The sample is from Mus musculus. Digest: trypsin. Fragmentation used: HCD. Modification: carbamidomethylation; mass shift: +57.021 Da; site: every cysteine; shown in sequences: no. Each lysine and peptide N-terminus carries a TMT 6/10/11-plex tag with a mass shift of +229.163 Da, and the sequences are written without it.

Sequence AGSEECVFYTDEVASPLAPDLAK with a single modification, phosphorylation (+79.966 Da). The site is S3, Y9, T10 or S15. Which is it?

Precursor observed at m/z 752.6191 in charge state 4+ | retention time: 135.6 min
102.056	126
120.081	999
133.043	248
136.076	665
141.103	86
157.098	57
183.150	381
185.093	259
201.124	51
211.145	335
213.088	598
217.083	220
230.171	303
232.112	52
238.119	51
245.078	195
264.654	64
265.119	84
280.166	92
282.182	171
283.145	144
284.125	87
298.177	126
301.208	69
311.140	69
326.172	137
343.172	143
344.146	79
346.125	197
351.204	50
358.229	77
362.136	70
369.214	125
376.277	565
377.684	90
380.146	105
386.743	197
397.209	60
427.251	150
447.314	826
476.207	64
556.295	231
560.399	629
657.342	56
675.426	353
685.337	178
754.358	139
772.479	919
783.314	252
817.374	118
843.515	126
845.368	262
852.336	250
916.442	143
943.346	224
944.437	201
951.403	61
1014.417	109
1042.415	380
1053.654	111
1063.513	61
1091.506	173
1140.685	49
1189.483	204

A modification at S3 accounts for b5 at 783.314, b6 at 943.346 and b7 at 1042.415, whereas one at Y9 does not. Ion evidence (b5 at 783.314, b6 at 943.346 and b7 at 1042.415) fits S3, not T10. b5 at 783.314, b6 at 943.346 and b7 at 1042.415 can be explained by S3 but not by S15. The site is S3, and the peptide is written AGS[Phospho]EECVFYTDEVASPLAPDLAK.

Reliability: 0.99
What each peak is:
102.06,E immonium
120.08,F immonium
133.04,C(cam) immonium
136.08,Y immonium
157.10,int(SP-CO)
183.15,int(PL-CO)
185.09,int(SP)
211.15,int(PL)
213.09,int(PD)
217.08,int(TD)
230.17,tag ion
245.08,int(DE)
265.12,int(YT)
280.17,int(SPL-H2O)
282.18,int(PLA)
283.15,int(FY-CO)
284.13,int(APD)
298.18,int(SPL)
301.21,b1
311.14,int(FY)
326.17,int(PDL)
344.15,int(DEV)
346.13,int(TDE)
358.23,b2
362.14,int(YTD-H2O)
369.21,int(ASPL)
376.28,y1
380.15,int(YTD)
386.74,y5++
397.21,int(LAPD)
427.25,b3-H3PO4
447.31,y2
556.30,b4-H3PO4
560.40,y3
675.43,y4
685.34,b5-H3PO4
772.48,y5
783.31,b5
843.52,y6
845.37,b6-H3PO4
943.35,b6
944.44,b7-H3PO4
1014.42,a7
1042.42,b7
1053.65,y8
1091.51,b8-H3PO4
1140.69,y9
1189.48,b8